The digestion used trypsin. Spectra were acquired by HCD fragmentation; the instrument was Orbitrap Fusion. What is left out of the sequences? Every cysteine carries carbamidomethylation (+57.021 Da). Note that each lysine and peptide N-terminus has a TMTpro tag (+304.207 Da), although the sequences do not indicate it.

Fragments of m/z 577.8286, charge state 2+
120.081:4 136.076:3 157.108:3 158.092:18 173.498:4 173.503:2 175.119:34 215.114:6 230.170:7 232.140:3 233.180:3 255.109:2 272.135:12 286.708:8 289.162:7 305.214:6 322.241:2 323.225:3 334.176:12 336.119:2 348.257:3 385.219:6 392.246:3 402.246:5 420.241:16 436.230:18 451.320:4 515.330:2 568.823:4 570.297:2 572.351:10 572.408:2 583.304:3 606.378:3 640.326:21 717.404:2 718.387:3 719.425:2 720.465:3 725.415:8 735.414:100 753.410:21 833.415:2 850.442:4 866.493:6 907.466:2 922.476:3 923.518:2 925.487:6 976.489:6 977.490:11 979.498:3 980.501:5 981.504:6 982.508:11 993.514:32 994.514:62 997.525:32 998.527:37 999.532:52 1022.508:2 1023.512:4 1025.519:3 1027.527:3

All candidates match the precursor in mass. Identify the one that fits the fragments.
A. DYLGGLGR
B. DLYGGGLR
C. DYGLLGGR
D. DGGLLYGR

C fits best.

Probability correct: 99%
What each peak is: 136.076 is imm. Y; 157.108 is y1-H2O; 158.092 is y1-NH3; 175.119 is y1; 215.114 is y2-NH3; 232.140 is y2; 272.135 is y3-NH3; 289.162 is y3; 305.214 is whole tag; 334.176 is internal-YGL; 385.219 is y4-NH3; 392.246 is a1; 402.246 is y4; 420.241 is b1; 515.330 is y5; 568.823 is precursor-H2O++; 572.351 is y6; 583.304 is b2; 640.326 is b3; 718.387 is y7-NH3; 725.415 is a4; 735.414 is y7; 753.410 is b4; 866.493 is b5; 923.518 is b6